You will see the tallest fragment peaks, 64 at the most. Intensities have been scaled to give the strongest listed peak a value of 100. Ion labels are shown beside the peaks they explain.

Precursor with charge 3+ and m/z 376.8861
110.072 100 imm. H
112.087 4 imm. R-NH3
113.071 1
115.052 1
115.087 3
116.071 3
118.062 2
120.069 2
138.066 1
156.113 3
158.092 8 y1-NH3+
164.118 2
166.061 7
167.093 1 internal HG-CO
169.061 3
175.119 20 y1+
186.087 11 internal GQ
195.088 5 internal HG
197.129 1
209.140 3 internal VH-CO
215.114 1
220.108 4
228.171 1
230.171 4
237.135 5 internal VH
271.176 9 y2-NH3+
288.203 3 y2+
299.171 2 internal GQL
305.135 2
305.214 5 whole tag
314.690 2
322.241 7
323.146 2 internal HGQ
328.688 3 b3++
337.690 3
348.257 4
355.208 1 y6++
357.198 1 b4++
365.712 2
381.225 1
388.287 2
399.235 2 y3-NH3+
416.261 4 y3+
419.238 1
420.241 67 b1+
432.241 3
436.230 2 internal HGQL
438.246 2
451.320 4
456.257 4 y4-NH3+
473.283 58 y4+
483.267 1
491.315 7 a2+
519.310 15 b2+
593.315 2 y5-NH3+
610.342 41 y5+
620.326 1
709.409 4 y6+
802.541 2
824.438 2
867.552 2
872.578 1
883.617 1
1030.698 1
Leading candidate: [+304.2071]-DVHGQLR (prob. 99%)
Molecular formula: C42[13C]7H82N14[15N]2O14
Error: -0.6 ppm
Explained intensity: 83%
Backbone bonds with an ion: 6 of 6
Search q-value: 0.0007
From protein: Elongator complex protein 6 (ELP6, Q0PNE2)
Location: 220-226
Protein's organism: Homo sapiens
Observed mass: 1127.636 Da

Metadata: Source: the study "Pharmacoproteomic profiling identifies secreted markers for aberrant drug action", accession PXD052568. Sample origin: Homo sapiens. Conditions of this sample: strain: HepaRG. Digestion: trypsin.